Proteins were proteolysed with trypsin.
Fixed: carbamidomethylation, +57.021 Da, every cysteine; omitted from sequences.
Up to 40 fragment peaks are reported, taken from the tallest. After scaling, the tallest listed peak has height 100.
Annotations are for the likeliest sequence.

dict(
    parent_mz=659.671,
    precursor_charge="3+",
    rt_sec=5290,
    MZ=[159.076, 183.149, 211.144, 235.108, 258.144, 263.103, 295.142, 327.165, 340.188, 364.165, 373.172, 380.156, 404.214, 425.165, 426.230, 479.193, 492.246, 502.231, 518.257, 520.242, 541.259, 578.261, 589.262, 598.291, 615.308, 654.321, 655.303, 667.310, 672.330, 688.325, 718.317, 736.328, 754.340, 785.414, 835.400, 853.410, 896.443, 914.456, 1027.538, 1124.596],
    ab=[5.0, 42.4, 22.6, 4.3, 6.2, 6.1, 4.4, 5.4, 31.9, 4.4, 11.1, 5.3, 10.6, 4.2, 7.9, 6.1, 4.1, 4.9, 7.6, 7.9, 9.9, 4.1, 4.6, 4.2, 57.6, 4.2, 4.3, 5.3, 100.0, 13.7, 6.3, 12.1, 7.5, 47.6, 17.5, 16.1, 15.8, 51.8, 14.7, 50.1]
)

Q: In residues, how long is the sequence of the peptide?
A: Peptide length = 19 residues.

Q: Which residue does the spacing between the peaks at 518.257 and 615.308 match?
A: For a gap of 97.051, the match is proline (P), with residue mass 97.053.

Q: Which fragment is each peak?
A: 404.21 (y4), 518.26 (y5), 615.31 (y6), 672.33 (y7), 785.41 (y8), 914.46 (y9), 1027.54 (y10), 1124.60 (y11), 159.08 (b2), 258.14 (b3), 373.17 (b4), 520.24 (b5), 667.31 (b6), 754.34 (b7), 853.41 (b8), 654.32 (y7-18), 655.30 (y7-17), 896.44 (y9-18), 502.23 (b5-18), 736.33 (b7-18), 835.40 (b8-18), 492.25 (a5), 183.15 (internal-PI-28), 211.14 (internal-PI), 235.11 (internal-FS), 263.10 (internal-DF), 295.14 (internal-FF), 340.19 (internal-PIE)

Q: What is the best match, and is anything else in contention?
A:
#1 TGVDFFSVPIELGPNGAEK (99%)

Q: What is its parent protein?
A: Malate dehydrogenase (SMACR_07106, A0A8S8ZPP0), residues 272 to 290.

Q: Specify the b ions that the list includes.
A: b2, b3, b4, b5, b6, b7 and b8.

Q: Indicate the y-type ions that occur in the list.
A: y4, y5, y6, y7, y8, y9, y10 and y11.

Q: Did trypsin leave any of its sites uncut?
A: The peptide contains none.